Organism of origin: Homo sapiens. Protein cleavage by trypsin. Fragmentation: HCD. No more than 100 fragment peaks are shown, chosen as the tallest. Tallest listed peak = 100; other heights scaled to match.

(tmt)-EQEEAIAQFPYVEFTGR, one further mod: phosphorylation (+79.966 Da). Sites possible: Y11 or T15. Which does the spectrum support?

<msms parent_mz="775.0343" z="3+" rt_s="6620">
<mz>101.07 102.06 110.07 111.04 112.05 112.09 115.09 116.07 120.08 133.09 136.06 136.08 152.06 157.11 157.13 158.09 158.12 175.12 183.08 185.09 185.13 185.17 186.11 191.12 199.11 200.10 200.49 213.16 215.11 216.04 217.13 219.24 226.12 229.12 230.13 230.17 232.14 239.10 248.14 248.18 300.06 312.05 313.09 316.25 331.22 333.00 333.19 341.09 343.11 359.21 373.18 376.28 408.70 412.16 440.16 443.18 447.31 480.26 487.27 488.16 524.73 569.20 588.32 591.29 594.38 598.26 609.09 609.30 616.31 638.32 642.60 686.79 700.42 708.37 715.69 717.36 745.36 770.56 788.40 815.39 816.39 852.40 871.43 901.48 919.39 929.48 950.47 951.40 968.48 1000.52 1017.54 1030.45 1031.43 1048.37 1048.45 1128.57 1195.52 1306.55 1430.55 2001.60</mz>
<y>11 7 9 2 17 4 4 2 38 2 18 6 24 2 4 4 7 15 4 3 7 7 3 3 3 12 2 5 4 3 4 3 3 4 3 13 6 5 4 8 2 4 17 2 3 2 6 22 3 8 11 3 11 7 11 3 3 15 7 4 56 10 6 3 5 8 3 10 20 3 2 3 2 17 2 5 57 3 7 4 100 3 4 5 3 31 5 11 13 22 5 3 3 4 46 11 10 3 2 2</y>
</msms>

Modification at Y11 explains y4 at 480.26, y5 at 609.30 and y6 at 708.37; modification at T15 does not. Result: site Y11, (tmt)-EQEEAIAQFPY(ph)VEFTGR.

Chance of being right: 0.99
Fragment assignments: 101.07 immonium Q, 102.06 immonium E, 112.09 immonium R-17, 120.08 immonium F, 136.08 immonium Y, 157.11 y1-18, 157.13 internal AI-28, 158.09 y1-17, 175.12 y1, 185.13 internal AI, 200.10 internal AQ, 215.11 y2-17, 216.04 immonium Y(ph), 229.12 internal VE, 230.17 intact tag, 232.14 y2, 313.09 internal PY(ph)-28, 331.22 a1, 333.19 y3, 341.09 internal PY(ph), 343.11 internal Y(ph)V, 359.21 b1, 440.16 internal PY(ph)V, 480.26 y4, 487.27 b2, 488.16 internal FPY(ph), 524.73 y8(2+), 569.20 internal PY(ph)VE, 588.32 a3, 591.29 y5-18, 598.26 y9(2+), 609.30 y5, 616.31 b3, 708.37 y6, 717.36 a4, 745.36 b4, 788.40 a5, 816.39 b5, 901.48 a6, 929.48 b6, 951.40 y7, 1000.52 b7, 1030.45 y8-18, 1048.45 y8, 1128.57 b8, 1195.52 y9, 1306.55 y10-17